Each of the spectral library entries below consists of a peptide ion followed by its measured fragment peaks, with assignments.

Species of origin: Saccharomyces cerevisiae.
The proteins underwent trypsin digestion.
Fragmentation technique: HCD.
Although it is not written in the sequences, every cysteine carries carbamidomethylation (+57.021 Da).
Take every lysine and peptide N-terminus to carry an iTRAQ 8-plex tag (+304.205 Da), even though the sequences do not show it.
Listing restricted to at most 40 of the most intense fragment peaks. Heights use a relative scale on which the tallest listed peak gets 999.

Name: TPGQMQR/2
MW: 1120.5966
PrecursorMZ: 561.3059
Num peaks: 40
112.087 116 Imm-R-17
126.128 789
127.125 829
127.131 936
128.128 911
130.135 876
130.141 901
132.142 882
132.148 901
158.092 183 y1-17
172.108 192
173.473 121
175.119 883 y1
255.145 165
260.106 165
269.124 143
283.140 999 int. PGQ
286.151 200 y2-17
305.214 149 tag ion
378.267 115 a1
386.185 118
406.262 580 b1
414.180 275 int. PGQM
417.191 136 y3-17
431.207 110
434.218 108 y3
542.239 208 int. PGQMQ
656.318 183
682.297 144
688.393 192 b4
699.324 513 y6-17
716.350 541 y6
943.447 125
949.464 145
960.471 310
961.469 477
963.481 191
964.480 349
965.483 378
966.488 529
ID confidence: firm

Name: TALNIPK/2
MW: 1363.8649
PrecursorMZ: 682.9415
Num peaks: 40
126.128 722
127.125 639
127.131 742
128.128 712
128.134 865
129.138 929
130.135 850
130.141 930
132.141 840
132.148 883
173.470 360
230.170 185
232.177 57
233.180 90
305.214 257 tag ion
323.225 100
362.236 50
378.267 76 a1
388.234 57
388.288 64
390.303 42
391.246 47
393.255 46
394.253 45
406.262 266 b1
418.298 54
449.304 62 a2
451.320 193 y1
459.288 52 b2-18
477.299 326 b2
547.369 66
548.372 999 y2
562.388 75 a3
590.383 244 b3
661.457 73 y3
676.431 145 a4
703.424 74
704.426 840 b4
789.515 112 a5
817.510 220 b5
ID confidence: firm

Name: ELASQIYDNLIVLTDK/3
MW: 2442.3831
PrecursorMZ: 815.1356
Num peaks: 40
173.468 598
173.474 178
216.098 98 int. SQ
217.133 63
230.077 83 int. DN
230.170 105
245.128 78
249.159 59
305.214 164 tag ion
309.693 151
343.161 60 int. DNL
388.288 58
393.141 84 int. YDN
408.232 98
417.238 69
418.298 145
434.257 232 b1
451.320 600 y1
473.780 102
506.224 72 int. IYDN
547.341 368 b2
566.347 153 y2
578.329 169
580.363 153
618.378 526 b3
667.395 367 y3
687.399 175 b4-18
705.410 230 b4
722.436 84
726.388 150
741.392 252
780.479 177 y4
805.470 76 a5
833.469 999 b5
840.462 135
879.546 167 y5
911.497 109
946.553 417 b6
1224.641 108 b8
1338.682 88 b9
ID confidence: firm